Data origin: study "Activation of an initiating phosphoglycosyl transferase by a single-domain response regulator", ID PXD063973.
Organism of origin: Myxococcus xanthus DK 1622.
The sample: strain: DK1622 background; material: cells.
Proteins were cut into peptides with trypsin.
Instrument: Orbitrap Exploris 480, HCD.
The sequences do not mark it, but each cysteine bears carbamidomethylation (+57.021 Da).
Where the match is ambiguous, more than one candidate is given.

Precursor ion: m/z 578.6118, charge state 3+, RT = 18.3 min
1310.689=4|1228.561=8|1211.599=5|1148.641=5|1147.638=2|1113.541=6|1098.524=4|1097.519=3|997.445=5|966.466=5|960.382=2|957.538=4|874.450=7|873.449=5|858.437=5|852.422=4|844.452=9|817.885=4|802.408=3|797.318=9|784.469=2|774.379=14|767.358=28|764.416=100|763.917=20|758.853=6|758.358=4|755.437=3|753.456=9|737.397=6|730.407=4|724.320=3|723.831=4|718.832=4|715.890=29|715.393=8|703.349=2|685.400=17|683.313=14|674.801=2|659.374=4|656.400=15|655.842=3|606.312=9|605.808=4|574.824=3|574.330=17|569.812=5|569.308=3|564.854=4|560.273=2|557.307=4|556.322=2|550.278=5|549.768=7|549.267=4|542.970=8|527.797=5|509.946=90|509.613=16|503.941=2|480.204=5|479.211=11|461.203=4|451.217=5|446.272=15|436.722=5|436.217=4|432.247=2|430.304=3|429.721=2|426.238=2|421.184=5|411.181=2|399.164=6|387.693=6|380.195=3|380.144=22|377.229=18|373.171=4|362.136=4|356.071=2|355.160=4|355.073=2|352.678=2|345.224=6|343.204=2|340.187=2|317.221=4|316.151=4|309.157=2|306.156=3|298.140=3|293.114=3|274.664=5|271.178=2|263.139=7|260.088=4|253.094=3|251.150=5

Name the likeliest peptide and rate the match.
* VTPAHDFNDYQTGLR (near certain)

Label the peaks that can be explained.
y3+ at 345.22, y4+ at 446.27, y5+ at 574.33, y6+ at 737.40, y7+ at 852.42, y8+ at 966.47, y9+ at 1113.54, y10+ at 1228.56, y11++ at 683.31, y12++ at 718.83, y13++ at 767.36, y14++ at 817.89, b9+ at 997.45, y2-NH3+ at 271.18, y5-H2O+ at 556.32, y5-NH3+ at 557.31, y11-NH3++ at 674.80, y13-H2O++ at 758.36, y13-NH3++ at 758.85

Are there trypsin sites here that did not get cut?
No site was missed.